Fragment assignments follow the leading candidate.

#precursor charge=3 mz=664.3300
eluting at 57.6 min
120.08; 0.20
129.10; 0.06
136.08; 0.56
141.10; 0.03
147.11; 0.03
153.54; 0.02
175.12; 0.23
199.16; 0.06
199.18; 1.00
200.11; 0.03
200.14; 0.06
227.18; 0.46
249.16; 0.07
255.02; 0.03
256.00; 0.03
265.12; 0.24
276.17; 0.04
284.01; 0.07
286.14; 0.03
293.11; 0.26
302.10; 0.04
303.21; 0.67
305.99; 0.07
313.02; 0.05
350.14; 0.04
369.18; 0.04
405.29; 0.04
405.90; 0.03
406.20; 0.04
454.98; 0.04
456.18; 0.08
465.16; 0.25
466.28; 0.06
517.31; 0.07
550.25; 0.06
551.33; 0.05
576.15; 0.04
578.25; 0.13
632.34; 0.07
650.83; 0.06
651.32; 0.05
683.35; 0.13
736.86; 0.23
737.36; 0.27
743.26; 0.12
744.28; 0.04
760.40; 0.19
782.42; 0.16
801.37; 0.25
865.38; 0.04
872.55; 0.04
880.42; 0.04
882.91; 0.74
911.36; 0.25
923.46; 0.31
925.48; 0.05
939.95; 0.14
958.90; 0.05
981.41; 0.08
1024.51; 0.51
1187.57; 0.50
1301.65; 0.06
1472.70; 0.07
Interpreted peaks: 175.12 -> y1 +R, 303.21 -> y2 +K, 517.31 -> y4 +VD, 632.34 -> y5 +D, 760.40 -> y6 +Q, 923.46 -> y7 +Y, 1024.51 -> y8 +T, 1187.57 -> y9 +Y, 650.83 -> y10 2+ +I, 1472.70 -> y12 +GD, 736.86 -> y12 2+, 801.37 -> y13 2+ +E, 882.91 -> y14 2+ +Y, 227.18 -> b2 +II, 199.18 -> a2, 265.12 -> int. YT, 286.14 -> int. GDI, 293.11 -> int. YE, 302.10 -> int. EGD, 350.14 -> int. YEG, 406.20 -> int. IYE, 465.16 -> int. YEGD, 136.08 -> imm Y, 737.36 -> y12 2+ isotope
Proposed peptide: IIYEGDIYTYQDVDKR
Estimated confidence: secure
Mods: none
Chemical formula: C90H135N21O30
Calculated monoisotopic mass: 1989.9684 Da
Explained intensity: 73%
Bonds covered: 12 of 15
Protein: Long-chain fatty acid transport protein 6 (SLC27A6, Q9Y2P4)
Residues: 73-88
Organism: Homo sapiens
Precursor neutral mass: 1989.968 Da

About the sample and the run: Material from Homo sapiens was analysed. Fragmented by HCD.